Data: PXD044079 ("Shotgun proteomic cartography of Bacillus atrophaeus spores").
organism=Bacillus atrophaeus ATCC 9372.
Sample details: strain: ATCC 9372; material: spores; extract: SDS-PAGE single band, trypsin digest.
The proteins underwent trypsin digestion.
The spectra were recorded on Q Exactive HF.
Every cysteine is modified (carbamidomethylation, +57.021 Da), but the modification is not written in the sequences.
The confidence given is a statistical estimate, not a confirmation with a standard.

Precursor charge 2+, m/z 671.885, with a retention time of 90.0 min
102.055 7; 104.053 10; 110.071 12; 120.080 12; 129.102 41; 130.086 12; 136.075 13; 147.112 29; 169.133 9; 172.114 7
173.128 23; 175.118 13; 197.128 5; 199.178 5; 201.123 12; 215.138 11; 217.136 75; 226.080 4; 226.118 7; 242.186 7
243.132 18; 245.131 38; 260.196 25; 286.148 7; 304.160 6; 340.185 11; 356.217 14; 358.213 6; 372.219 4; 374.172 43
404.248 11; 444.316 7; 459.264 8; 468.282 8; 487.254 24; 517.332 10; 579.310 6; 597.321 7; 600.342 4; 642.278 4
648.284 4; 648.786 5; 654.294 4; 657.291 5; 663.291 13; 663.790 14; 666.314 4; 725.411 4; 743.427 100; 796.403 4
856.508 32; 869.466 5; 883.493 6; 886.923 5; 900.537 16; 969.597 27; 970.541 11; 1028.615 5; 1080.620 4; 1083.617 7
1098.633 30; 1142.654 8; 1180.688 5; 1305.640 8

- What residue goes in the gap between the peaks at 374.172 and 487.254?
  Spacing 113.082 -> leucine or isoleucine (L/I), residue mass 113.084.

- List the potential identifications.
  MLELLPEIKEK
Chance of being right: 0.99

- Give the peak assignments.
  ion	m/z
E immonium	102.055
M immonium	104.053
y1-H2O	129.102
y1-NH3	130.086
y1	147.112
int. LE-CO	215.138
a2	217.136
int. IK	242.186
int. LE	243.132
b2	245.131
int. LPE	340.185
int. LEL	356.217
y6²⁺	372.219
b3	374.172
y3	404.248
a4	459.264
int. PEIK	468.282
b4	487.254
y4	517.332
int. PEIKE	597.321
b5	600.342
y6-H2O	725.411
y6	743.427
y7	856.508
y8	969.597
y9-H2O	1080.620
y9	1098.633

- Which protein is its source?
  Imidazolonepropionase (hutI, A0ABN3ZFY3), residues 202 to 212.

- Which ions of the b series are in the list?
  b2, b3, b4 and b5.

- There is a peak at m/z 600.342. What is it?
  m/z: 600.342 | Ion: b5 | Description: the first 5 residues (MLELL), charge 1+

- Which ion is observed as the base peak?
  Ion: y6. m/z: 743.427. Corresponds to the last 6 residues (PEIKEK), charge 1+.